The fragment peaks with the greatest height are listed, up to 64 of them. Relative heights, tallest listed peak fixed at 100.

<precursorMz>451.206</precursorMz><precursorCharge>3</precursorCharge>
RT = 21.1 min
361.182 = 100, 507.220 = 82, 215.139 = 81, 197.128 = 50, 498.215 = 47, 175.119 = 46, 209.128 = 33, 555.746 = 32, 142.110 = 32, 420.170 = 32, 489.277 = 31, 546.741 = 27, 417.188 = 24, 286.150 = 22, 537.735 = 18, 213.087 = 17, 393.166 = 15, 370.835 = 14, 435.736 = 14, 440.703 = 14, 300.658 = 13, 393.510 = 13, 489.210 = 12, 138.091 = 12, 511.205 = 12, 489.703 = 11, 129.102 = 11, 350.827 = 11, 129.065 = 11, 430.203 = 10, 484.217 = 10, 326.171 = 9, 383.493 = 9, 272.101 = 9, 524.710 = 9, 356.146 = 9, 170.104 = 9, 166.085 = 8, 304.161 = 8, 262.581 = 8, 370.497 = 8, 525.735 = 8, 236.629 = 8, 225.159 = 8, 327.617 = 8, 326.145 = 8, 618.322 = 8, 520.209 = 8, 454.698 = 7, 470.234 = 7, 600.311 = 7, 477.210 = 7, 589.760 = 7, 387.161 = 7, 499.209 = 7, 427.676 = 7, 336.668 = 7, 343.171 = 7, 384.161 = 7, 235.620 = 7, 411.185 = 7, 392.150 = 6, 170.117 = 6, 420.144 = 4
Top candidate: EIPDLLEKGER and an iron(III) ion in place of three protons (+52.911 Da), position not fixed by the fragments (30%)
Precursor neutral mass: 1350.596 Da
Peak identities: 361.182 [y3], 215.139 [a2], 175.119 [y1], 489.277 [y4], 546.741 [y9-NH3++], 286.150 [y2-H2O], 326.171 [internal IPD], 304.161 [y2], 370.497 [y9+++], 236.629 [y4-NH3++], 343.171 [y3-H2O]

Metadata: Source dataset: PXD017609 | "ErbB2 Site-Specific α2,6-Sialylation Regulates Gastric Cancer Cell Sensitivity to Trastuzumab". Origin (species): Homo sapiens. Proteolytic enzyme: trypsin. Fragmentation: HCD; instrument: Orbitrap Fusion.